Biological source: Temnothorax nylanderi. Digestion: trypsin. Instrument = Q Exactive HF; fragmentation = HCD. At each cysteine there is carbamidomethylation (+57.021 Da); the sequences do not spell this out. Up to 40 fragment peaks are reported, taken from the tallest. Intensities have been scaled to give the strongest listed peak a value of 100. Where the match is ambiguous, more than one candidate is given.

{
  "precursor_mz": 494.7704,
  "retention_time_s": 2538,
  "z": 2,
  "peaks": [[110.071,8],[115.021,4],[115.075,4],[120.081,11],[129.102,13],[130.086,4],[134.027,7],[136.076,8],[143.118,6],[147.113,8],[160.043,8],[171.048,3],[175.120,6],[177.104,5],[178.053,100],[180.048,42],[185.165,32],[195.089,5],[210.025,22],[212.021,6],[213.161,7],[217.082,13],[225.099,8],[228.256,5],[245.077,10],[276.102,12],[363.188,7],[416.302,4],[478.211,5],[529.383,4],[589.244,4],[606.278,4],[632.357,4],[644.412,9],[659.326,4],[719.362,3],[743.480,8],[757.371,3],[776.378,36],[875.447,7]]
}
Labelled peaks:
y1 +K	147.11
y3 +TD	363.19
y4 +D	478.21
y5 +Q	606.28
y6 +L	719.36
y7 +G	776.38
y8 +V	875.45
b2 +IV	213.16
y1-18	129.10
y1-17	130.09
y5-17	589.24
a2	185.17
Proposed sequence: IVGLQDTDK, probability 99%
Intensity explained: 28% | Backbone bonds with an ion: 7 of 8 | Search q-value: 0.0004 | Measured neutral mass: 987.526 Da